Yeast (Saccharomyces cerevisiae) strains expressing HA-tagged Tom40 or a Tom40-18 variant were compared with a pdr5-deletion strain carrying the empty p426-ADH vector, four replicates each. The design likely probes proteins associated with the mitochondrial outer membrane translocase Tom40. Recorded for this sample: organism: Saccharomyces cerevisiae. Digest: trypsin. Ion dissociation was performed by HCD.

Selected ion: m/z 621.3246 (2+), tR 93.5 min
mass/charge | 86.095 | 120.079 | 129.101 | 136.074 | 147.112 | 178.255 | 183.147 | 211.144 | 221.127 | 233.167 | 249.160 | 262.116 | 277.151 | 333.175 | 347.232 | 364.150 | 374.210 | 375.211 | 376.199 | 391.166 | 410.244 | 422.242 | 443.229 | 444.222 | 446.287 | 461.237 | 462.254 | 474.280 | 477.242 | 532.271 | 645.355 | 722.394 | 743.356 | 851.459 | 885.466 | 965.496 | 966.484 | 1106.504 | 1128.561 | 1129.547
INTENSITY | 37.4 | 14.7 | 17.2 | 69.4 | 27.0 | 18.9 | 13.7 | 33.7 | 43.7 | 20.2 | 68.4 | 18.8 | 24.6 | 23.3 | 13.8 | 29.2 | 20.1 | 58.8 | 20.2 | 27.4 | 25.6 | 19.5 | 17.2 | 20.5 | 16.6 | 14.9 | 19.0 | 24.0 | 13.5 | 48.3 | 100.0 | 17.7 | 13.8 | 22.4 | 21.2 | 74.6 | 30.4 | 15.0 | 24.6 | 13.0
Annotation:
y1	147.112
y3	347.232
y4	462.254
y7	851.459
y8	965.496
y9	1128.561
b2	277.151
y1-H2O	129.101
a2	249.160
Imm-L/I	86.095
Imm-F	120.079
Imm-Y	136.074
Candidate sequences:
1. IYNEFLDLSK | 0.99
PTMs: none; Chemical formula: C58H88N12O18; Calculated mass: 1240.6340 Da; Matched intensity: 36%; Bonds covered: 6 of 9; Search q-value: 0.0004; Precursor neutral mass: 1240.635 Da; Residues whose order the peaks leave open: E4-L6, L8-S9
Apparently also in the isolation window: TFDLQSDANNILAQGEK/3 at m/z 621.98, with y3 333.175, b3 364.150, y4 461.237, y5 532.271, y6 645.355